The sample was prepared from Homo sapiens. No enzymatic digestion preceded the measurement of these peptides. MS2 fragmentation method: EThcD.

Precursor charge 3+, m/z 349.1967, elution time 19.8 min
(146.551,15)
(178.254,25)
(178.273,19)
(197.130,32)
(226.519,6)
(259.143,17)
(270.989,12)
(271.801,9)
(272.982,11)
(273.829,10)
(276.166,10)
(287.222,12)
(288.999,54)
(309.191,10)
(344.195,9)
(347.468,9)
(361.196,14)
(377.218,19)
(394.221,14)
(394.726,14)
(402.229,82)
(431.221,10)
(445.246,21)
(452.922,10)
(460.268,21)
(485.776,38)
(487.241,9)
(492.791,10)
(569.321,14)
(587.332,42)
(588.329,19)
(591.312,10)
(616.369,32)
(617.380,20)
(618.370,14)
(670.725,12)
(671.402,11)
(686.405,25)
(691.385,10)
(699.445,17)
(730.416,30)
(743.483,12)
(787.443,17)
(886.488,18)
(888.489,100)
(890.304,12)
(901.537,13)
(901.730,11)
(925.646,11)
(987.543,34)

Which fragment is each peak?
276.166 [y2 +TR] | 377.218 [y3 +T] | 402.229 [y7^2] | 361.196 [z3 +TTR] | 460.268 [z4 +V] | 616.369 [z5 +R] | 730.416 [z6 +N] | 431.221 [c4] | 587.332 [c5 +R] | 686.405 [c6 +V] | 787.443 [c7 +T] | 394.221 [c7^2] | 888.489 [c8 +T] | 259.143 [y2-NH3]

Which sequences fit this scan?
EIGNRVTTR
Assignment confidence: 0.99

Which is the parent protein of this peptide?
G2/mitotic-specific cyclin-B2 (CCNB2, O95067), residues 37 to 45.